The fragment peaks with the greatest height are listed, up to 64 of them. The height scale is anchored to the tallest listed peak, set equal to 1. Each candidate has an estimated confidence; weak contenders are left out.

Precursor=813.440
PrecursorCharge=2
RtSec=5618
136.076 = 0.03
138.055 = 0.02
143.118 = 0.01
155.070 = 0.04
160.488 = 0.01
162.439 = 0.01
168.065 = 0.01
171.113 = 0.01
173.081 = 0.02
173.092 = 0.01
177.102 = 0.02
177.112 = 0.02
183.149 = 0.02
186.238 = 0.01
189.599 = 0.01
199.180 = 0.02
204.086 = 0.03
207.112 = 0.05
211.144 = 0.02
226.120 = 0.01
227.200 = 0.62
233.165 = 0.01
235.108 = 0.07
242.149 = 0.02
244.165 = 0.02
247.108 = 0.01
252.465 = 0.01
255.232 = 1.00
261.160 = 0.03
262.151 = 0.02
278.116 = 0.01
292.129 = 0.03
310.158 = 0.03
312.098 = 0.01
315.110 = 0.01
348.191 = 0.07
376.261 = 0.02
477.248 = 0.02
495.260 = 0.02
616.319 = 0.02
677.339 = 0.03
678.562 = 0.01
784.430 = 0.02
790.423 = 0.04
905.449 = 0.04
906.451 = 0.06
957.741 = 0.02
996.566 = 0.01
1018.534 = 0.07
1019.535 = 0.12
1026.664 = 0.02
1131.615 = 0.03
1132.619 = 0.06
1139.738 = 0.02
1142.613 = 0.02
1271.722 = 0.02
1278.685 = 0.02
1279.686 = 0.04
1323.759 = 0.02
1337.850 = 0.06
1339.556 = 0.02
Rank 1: SFLFIIDLAC[+57.0215]LASR
Confidence: secure
PTMs: carbamidomethylation on C10
Backbone bonds with an ion: 8 of 13
Protein: Not1, isoform H (Not1, A0A0B4LEZ3)
Taxon: Drosophila melanogaster
Observed mass: 1624.865 Da
Order not shown by the fragments: S1-F2, A9-A12, S13-R14
Matched peaks:
262.151 y2 +SR
677.339 y6
790.423 y7 +L
905.449 y8 +D
1018.534 y9 +I
1131.615 y10 +I
1278.685 y11 +F
235.108 b2 +SF
348.191 b3 +L
495.260 b4 +F
477.248 b4-H2O
207.112 a2

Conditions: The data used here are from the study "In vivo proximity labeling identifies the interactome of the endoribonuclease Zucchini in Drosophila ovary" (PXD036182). The analysed material came from Drosophila melanogaster. Experimental condition: material: ovary; extract: streptavidin-enriched biotinylated peptides. Proteins were proteolysed with trypsin. Fragment spectra were generated by HCD and measured on Orbitrap Eclipse.